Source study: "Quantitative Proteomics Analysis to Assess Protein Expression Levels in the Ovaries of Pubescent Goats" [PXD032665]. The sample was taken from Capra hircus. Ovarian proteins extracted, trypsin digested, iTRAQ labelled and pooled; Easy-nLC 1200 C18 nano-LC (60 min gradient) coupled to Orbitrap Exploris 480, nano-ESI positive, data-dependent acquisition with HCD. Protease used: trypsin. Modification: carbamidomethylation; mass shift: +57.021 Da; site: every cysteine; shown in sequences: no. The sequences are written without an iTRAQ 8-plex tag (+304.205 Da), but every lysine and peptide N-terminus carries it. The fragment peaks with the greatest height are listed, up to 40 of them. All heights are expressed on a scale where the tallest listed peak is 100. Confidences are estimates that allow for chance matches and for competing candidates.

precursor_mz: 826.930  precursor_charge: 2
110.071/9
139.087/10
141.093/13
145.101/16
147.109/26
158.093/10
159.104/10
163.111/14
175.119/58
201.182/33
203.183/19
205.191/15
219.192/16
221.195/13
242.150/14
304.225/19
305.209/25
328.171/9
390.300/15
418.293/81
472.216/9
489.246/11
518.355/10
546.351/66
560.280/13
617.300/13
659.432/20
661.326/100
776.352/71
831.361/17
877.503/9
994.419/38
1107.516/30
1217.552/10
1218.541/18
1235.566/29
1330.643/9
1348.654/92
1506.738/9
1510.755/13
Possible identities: {"LQIW[Dioxidation]DTAGQER": "50%", "LQLW[Dioxidation]DTAGQER": "20%", "IQLW[Dioxidation]DTAGQER": "20%"}
The I/L forms fit the peaks equally well.
Observed mass: 1651.845 Da
Peaks accounted for (top candidate): 158.09 y1-NH3, 175.12 y1, 242.15 int. QI, 390.30 a1, 418.29 b1, 472.22 y4-NH3, 489.25 y4, 518.36 a2, 546.35 b2, 560.28 y5, 659.43 b3, 661.33 y6, 776.35 y7, 877.50 b4, 994.42 y8, 1107.52 y9, 1217.55 y10-H2O, 1218.54 y10-NH3, 1235.57 y10